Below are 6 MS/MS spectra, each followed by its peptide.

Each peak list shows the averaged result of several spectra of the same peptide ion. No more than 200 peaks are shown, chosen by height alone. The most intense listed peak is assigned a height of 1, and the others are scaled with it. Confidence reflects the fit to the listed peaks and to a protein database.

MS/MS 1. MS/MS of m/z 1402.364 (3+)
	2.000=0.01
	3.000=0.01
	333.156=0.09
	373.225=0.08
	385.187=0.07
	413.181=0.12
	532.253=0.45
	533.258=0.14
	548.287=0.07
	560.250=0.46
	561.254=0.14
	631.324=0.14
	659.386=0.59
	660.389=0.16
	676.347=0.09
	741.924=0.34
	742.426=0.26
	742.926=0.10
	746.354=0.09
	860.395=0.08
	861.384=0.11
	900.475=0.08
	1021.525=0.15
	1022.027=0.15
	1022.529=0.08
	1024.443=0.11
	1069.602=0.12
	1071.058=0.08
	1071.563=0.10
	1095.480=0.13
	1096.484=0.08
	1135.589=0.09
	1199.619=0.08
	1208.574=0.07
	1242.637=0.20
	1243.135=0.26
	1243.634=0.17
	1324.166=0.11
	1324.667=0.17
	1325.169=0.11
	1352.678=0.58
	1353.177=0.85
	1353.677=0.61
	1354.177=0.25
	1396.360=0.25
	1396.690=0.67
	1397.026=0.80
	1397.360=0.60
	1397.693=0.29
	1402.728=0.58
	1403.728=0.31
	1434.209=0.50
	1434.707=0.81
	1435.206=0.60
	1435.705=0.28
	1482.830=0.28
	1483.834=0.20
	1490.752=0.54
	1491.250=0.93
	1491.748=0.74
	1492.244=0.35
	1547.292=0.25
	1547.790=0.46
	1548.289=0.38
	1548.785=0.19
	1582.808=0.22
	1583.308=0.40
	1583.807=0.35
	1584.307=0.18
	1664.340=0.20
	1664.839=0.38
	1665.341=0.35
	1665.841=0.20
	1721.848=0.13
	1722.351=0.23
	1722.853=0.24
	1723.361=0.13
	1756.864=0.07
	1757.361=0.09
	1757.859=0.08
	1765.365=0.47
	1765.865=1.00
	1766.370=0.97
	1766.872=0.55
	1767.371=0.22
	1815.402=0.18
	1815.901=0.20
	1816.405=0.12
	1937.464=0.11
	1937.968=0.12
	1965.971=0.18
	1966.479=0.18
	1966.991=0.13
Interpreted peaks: 1765.865 is y32^2 M+1, 1766.370 is y32^2 M+2, 1491.250 is y27^2 M+1, 1353.177 is y25^2 M+1, 1434.707 is y26^2 M+1, 1397.026 is precursor-H2O^3 M+2, 1491.748 is y27^2 M+2, 1396.690 is precursor-H2O^3 M+1, 1353.677 is y25^2 M+2, 1397.360 is precursor-H2O^3 M+3, 1435.206 is y26^2 M+2, 659.386 is y6, 1352.678 is y25^2, 1766.872 is y32^2 M+3, 1490.752 is y27^2, 1434.209 is y26^2, 1765.365 is y32^2, 560.250 is b5-NH3, 1547.790 is y28^2 M+1, 1583.308 is y29^2 M+1, 1664.839 is y30^2 M+1, 1548.289 is y28^2 M+2, 1665.341 is y30^2 M+2, 1492.244 is y27^2 M+3, 1583.807 is y29^2 M+2, 741.924 is y14^2, 1482.830 is y14, 1435.705 is y26^2 M+3, 742.426 is y14^2 M+1, 1243.135 is y23^2 M+1, 1547.292 is y28^2, 1396.360 is precursor-H2O^3, 1354.177 is y25^2 M+3, 1582.808 is y29^2, 1242.637 is y23^2, 1483.834 is y14 M+1, 1664.340 is y30^2, 1665.841 is y30^2 M+3, 1548.785 is y28^2 M+3, 1584.307 is y29^2 M+3, 1243.634 is y23^2 M+2, 1324.667 is y24^2 M+1, 660.389 is y6 M+1, 1022.027 is y19^2 M+1, 1021.525 is y19^2, 561.254 is b5-NH3 M+1, 1095.480 is b10-NH3, 413.181 is b4-NH3, 1069.602 is y10, 1324.166 is y24^2, 1325.169 is y24^2 M+2, 861.384 is b8-NH3, 1024.443 is b9-NH3, 742.926 is y14^2 M+2, 1071.563 is y20^2 M+1, 676.347 is b6, 1757.361 is y32-NH3^2 M+1, 333.156 is b3, 746.354 is b7-NH3, 1022.529 is y19^2 M+2, 1757.859 is y32-NH3^2 M+2, 900.475 is y17^2, 1071.058 is y20^2, 1096.484 is b10-NH3 M+1, 860.395 is b8-H2O, 1756.864 is y32-NH3^2
First choice: QFGPFVSDYAILYGYSQQVNQAMDSGLRPVVDSVNAIR - highly likely
Calculated monoisotopic mass: 4204.0688 Da | Share of listed intensity explained: 83% | Taxon: Escherichia coli

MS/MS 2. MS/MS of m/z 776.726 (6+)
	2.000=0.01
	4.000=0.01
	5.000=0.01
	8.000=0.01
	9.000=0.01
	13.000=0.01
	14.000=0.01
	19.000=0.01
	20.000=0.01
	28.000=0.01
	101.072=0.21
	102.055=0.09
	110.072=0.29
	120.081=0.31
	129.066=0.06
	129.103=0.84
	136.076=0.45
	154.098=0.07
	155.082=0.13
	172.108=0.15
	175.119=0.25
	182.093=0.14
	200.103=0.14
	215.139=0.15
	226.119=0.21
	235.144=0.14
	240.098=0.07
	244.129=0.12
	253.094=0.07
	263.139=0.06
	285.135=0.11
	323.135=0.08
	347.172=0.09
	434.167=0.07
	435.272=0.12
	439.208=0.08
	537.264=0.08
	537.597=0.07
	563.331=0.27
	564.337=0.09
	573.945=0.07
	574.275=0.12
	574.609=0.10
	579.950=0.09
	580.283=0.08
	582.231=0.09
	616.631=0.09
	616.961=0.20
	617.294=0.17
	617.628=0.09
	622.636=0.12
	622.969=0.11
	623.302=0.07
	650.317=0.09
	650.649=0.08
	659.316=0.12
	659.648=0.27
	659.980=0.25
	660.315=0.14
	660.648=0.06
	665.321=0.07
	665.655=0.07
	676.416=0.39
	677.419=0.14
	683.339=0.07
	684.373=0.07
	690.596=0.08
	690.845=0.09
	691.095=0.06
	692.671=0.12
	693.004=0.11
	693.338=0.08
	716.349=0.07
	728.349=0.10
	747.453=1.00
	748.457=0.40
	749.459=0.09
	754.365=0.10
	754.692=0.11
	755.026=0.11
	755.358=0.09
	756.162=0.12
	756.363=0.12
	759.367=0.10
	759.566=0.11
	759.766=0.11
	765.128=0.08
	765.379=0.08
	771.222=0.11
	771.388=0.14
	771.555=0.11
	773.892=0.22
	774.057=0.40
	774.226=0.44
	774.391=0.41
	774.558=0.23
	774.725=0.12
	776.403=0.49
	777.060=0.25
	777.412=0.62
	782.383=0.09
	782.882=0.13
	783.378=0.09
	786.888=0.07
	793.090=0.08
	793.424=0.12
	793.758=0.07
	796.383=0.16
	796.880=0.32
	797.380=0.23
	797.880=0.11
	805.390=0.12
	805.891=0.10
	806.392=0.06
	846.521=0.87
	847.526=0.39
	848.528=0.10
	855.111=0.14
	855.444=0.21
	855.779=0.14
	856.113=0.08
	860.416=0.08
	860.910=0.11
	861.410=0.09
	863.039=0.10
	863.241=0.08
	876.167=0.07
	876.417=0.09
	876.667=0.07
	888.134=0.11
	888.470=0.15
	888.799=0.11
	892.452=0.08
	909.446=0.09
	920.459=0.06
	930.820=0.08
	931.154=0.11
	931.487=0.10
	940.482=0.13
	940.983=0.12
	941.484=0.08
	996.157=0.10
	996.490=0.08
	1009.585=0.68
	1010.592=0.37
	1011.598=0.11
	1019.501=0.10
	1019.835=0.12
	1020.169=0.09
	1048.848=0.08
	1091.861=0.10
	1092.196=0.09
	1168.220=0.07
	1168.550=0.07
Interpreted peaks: 747.453 is y6, 846.521 is y7, 1009.585 is y8, 136.076 is immonium Y, 774.226 is precursor-NH3^6 M+2, 774.391 is precursor-NH3^6 M+3, 748.457 is y6 M+1, 774.057 is precursor-NH3^6 M+1, 847.526 is y7 M+1, 676.416 is y5, 1010.592 is y8 M+1, 796.880 is b14-NH3^2, 120.081 is immonium F, 110.072 is immonium H, 563.331 is y4, 175.119 is y1, 797.380 is b14-NH3^2 M+1, 773.892 is precursor-NH3^6, 855.444 is y22^3 M+1, 101.072 is a1, 796.383 is b14-H2O^2, 888.470 is y23^3 M+1, 172.108 is a2, 200.103 is b2, 235.144 is internal-YV-CO, 855.779 is y22^3 M+2, 677.419 is y5 M+1, 182.093 is b2-H2O, 855.111 is y22^3, 940.482 is y16^2, 435.272 is y3, 805.390 is b14^2, 622.636 is b16^3, 940.983 is y16^2 M+1, 793.424 is y20^3 M+1, 244.129 is internal-DK, 860.910 is b15-NH3^2, 888.799 is y23^3 M+2, 931.154 is y24^3 M+1, 285.135 is internal-FH, 622.969 is b16^3 M+1, 797.880 is b14-NH3^2 M+2, 1011.598 is y8 M+2, 888.134 is y23^3, 848.528 is y7 M+2, 728.349 is b13-NH3^2, 805.891 is b14^2 M+1, 931.487 is y24^3 M+2, 582.231 is b5-NH3, 749.459 is y6 M+2, 579.950 is b15^3, 564.337 is y4 M+1, 347.172 is b3, 861.410 is b15-NH3^2 M+1, 102.055 is immonium E, 580.283 is b15^3 M+1, 793.090 is y20^3, 930.820 is y24^3, 856.113 is y22^3 M+3, 860.416 is b15-H2O^2, 537.264 is b14^3, 941.484 is y16^2 M+2, 793.758 is y20^3 M+2, 253.094 is internal-HD, 623.302 is b16^3 M+2, 665.655 is b17^3 M+1, 665.321 is b17^3, 537.597 is b14^3 M+1, 263.139 is internal-YV, 806.392 is b14^2 M+2
First choice: QAFHDASFMLRPAHQQQVADILRDPEASENDKYVALQFLR - highly likely
Calculated monoisotopic mass: 4654.3139 Da | Share of listed intensity explained: 58% | Taxon: Escherichia coli

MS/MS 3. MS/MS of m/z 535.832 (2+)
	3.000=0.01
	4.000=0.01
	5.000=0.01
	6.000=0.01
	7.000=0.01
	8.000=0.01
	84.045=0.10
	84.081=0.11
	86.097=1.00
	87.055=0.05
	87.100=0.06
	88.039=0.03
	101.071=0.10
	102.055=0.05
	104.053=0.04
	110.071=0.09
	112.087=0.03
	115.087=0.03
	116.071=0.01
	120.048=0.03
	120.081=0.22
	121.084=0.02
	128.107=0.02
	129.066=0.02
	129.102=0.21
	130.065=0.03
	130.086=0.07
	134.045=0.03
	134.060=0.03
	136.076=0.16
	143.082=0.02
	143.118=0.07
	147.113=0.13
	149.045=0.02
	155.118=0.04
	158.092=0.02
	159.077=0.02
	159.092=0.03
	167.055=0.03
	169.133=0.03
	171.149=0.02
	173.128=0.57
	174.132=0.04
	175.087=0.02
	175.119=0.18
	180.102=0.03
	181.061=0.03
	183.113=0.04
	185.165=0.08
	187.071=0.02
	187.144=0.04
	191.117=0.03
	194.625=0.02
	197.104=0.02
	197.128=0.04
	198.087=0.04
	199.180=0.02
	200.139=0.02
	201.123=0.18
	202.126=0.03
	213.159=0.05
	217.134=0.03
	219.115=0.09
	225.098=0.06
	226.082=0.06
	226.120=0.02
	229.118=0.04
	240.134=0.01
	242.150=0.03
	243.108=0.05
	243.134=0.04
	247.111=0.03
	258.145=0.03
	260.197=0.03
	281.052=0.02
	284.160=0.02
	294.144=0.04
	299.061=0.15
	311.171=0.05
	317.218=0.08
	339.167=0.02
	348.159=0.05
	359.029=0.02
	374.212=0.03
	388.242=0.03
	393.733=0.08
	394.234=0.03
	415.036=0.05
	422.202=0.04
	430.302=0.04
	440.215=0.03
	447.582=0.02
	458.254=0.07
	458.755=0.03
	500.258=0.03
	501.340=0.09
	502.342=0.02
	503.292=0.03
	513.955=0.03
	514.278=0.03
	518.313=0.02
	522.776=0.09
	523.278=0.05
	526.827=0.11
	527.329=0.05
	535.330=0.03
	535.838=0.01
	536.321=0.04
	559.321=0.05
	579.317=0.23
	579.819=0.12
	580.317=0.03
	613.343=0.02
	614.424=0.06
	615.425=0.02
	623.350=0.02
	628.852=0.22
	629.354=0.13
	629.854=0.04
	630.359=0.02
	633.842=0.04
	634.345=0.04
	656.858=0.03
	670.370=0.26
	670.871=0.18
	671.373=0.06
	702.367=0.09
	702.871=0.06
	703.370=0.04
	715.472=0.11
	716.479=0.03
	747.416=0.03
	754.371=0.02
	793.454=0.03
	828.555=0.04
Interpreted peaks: 86.097 is immonium L/I, 129.102 is y1-H2O, 147.113 is y1, 526.827 is precursor-H2O^2, 715.472 is y7, 84.081 is immonium K-NH3, 84.045 is immonium Q-NH3, 101.071 is a1, 501.340 is y5, 317.218 is y3, 130.086 is y1-NH3, 614.424 is y6, 225.098 is b2-H2O, 226.082 is b2-NH3, 87.100 is immonium L/I M+1, 243.108 is b2, 527.329 is precursor-H2O^2 M+1, 87.055 is immonium N, 430.302 is y4, 828.555 is y8, 242.150 is internal-ALG, 260.197 is y2, 440.215 is b4-NH3, 716.479 is y7 M+1, 793.454 is b8-H2O, 623.350 is b6-H2O, 502.342 is y5 M+1, 339.167 is b3-NH3, 615.425 is y6 M+1, 535.838 is precursor^2
First choice: QNITIALGLK - almost certain
Calculated monoisotopic mass: 1069.6495 Da | Share of listed intensity explained: 33% | Taxon: Escherichia coli

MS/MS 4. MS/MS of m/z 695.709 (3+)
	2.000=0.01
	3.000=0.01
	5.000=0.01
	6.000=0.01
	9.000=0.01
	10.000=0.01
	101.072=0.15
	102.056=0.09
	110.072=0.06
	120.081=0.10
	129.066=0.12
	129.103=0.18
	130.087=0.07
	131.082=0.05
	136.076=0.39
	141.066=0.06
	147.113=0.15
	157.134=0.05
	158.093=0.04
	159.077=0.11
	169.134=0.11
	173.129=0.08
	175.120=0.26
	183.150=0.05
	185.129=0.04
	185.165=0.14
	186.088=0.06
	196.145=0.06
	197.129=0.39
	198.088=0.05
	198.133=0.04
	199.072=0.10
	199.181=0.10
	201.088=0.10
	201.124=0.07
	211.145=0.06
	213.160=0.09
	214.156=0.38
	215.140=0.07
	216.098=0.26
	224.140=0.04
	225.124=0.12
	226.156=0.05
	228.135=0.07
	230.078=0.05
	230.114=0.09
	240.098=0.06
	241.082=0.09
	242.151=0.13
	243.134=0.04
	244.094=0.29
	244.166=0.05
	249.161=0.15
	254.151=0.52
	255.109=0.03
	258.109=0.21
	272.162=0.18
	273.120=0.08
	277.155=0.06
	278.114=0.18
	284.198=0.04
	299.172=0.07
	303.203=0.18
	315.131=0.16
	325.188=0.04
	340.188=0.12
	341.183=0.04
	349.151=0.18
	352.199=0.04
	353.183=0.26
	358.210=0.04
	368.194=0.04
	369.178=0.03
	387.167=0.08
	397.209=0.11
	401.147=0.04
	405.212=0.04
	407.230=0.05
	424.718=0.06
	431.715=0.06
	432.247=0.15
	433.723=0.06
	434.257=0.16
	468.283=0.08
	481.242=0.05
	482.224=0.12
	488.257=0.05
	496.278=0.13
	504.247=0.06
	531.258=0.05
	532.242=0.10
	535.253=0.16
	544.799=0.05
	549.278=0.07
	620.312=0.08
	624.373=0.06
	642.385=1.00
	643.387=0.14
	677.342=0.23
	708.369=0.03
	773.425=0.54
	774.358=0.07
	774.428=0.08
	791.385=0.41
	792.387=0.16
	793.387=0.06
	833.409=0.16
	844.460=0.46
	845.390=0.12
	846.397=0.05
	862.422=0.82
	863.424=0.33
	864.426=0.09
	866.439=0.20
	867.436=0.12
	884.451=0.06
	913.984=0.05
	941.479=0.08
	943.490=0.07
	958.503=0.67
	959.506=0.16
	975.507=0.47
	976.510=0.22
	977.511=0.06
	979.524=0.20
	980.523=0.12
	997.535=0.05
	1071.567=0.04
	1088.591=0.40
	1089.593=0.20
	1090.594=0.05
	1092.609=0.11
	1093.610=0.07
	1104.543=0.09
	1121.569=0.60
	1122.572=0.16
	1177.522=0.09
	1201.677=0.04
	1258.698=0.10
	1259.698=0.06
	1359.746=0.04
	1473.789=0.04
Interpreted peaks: 862.422 is y8, 254.151 is internal-TGI-H2O, 975.507 is y9, 791.385 is y7, 1088.591 is y10, 214.156 is a2, 863.424 is y8 M+1, 244.094 is internal-GAD, 175.120 is y1, 353.183 is b3-NH3, 677.342 is y6, 976.510 is y9 M+1, 979.524 is b9-H2O, 1089.593 is y10 M+1, 866.439 is b8-H2O, 272.162 is internal-TGI, 434.257 is y3, 792.387 is y7 M+1, 101.072 is a1, 242.151 is b2, 980.523 is b9-H2O M+1, 867.436 is b8-H2O M+1, 225.124 is b2-NH3, 845.390 is y8-NH3, 482.224 is b4-NH3, 1092.609 is b10-H2O, 1258.698 is y12, 102.056 is immonium E, 864.426 is y8 M+2, 273.120 is internal-NTG, 774.358 is y7-NH3, 299.172 is internal-IAN, 549.278 is y4, 1093.610 is b10-H2O M+1, 884.451 is b8, 793.387 is y7 M+2, 1259.698 is y12 M+1, 431.715 is y8^2, 977.511 is y9 M+2, 1090.594 is y10 M+2, 544.799 is y10^2, 488.257 is y9^2, 846.397 is y8-NH3 M+1, 913.984 is y17-NH3^2, 481.242 is b4-H2O, 997.535 is b9, 1071.567 is y10-NH3, 224.140 is b2-H2O, 158.093 is y1-NH3, 1473.789 is y14, 1201.677 is y11, 284.198 is internal-GIL, 352.199 is b3-H2O, 1359.746 is y13, 708.369 is b6-H2O, 255.109 is internal-NTG-H2O
First choice: QIQEINTGILIANGADMKR - almost certain
Calculated monoisotopic mass: 2084.1048 Da | Share of listed intensity explained: 44% | Taxon: Escherichia coli

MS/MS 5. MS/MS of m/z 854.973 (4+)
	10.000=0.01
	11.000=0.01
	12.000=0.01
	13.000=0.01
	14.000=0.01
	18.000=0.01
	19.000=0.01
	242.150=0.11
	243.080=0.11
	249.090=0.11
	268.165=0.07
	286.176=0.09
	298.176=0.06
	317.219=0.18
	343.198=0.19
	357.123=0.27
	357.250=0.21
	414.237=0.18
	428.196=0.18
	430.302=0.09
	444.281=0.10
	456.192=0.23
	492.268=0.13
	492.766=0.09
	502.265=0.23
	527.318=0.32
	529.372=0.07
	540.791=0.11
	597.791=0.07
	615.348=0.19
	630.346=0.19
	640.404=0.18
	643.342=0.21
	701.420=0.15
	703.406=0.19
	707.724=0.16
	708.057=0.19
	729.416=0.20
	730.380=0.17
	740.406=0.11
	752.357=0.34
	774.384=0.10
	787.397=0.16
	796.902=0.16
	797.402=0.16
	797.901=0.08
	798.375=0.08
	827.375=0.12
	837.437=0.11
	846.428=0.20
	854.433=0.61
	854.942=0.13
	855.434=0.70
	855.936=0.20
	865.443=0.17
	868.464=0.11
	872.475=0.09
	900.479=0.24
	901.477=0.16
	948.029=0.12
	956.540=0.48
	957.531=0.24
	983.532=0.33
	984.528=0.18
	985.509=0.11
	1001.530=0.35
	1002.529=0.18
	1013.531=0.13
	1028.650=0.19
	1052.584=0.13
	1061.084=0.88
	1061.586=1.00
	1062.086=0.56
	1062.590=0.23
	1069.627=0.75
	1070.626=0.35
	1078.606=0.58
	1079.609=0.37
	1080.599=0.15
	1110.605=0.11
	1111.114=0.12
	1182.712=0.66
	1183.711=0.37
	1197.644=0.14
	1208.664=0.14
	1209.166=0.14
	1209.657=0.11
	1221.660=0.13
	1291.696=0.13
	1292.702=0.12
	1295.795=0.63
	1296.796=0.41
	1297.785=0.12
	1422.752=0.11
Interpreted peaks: 1061.586 is y20^2 M+1, 1061.084 is y20^2, 1295.795 is y13, 1062.086 is y20^2 M+2, 1296.796 is y13 M+1, 1001.530 is b9, 983.532 is b9-H2O, 900.479 is b8, 502.265 is b4, 1062.590 is y20^2 M+3, 708.057 is y20^3 M+1, 615.348 is b5, 317.219 is y3, 984.528 is b9-H2O M+1, 1002.529 is b9 M+1, 730.380 is b6, 901.477 is b8 M+1, 787.397 is b7, 707.724 is y20^3, 701.420 is y7, 1197.644 is b11, 1208.664 is y23^2, 1209.166 is y23^2 M+1, 1052.584 is y20-NH3^2, 1297.785 is y13 M+2, 1111.114 is y21^2 M+1, 948.029 is y18^2, 1110.605 is y21^2, 1209.657 is y23^2 M+2, 872.475 is a8, 430.302 is y4, 529.372 is y5, 298.176 is internal-TPV
First choice: PIYQIDGLTPVVPEESFVHPTAVLIGDVILGK - highly likely
Calculated monoisotopic mass: 3415.8643 Da | Share of listed intensity explained: 40% | Taxon: Escherichia coli

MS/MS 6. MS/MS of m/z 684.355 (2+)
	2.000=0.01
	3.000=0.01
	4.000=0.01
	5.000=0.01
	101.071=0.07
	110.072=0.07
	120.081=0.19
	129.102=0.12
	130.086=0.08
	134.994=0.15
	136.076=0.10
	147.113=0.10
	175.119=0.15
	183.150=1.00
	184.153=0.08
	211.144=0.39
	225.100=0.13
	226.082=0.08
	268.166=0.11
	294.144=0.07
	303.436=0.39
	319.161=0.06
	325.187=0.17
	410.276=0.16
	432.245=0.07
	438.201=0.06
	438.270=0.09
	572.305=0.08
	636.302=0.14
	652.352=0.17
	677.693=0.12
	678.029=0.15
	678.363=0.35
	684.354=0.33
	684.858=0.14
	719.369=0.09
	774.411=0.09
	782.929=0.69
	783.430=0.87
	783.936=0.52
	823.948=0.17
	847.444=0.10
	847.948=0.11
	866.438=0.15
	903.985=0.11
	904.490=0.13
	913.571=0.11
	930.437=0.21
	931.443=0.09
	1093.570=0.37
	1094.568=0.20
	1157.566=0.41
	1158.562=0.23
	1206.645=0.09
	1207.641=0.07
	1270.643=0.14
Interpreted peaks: 183.150 is a2, 1157.566 is y11, 211.144 is b2, 1093.570 is y11-CH4SO, 684.354 is precursor^2, 1158.562 is y11 M+1, 930.437 is y8, 1094.568 is y11-CH4SO M+1, 120.081 is immonium F, 325.187 is b4, 652.352 is precursor-CH4SO^2, 410.276 is a5, 866.438 is y8-CH4SO, 684.858 is precursor^2 M+1, 1270.643 is y12, 636.302 is y6, 129.102 is y1-H2O, 268.166 is b3, 147.113 is y1, 931.443 is y8 M+1, 438.270 is b5, 719.369 is y7-CH4SO, 1206.645 is y12-CH4SO, 184.153 is a2 M+1, 130.086 is y1-NH3, 572.305 is y6-CH4SO, 1207.641 is y12-CH4SO M+1, 432.245 is y4, 319.161 is y3
First choice: PLGGLFFGM[Oxidation]LGDK - almost certain
Calculated monoisotopic mass: 1366.6955 Da | Share of listed intensity explained: 53% | Taxon: Escherichia coli

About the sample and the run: Sample from Escherichia coli. The method of fragmentation was HCD.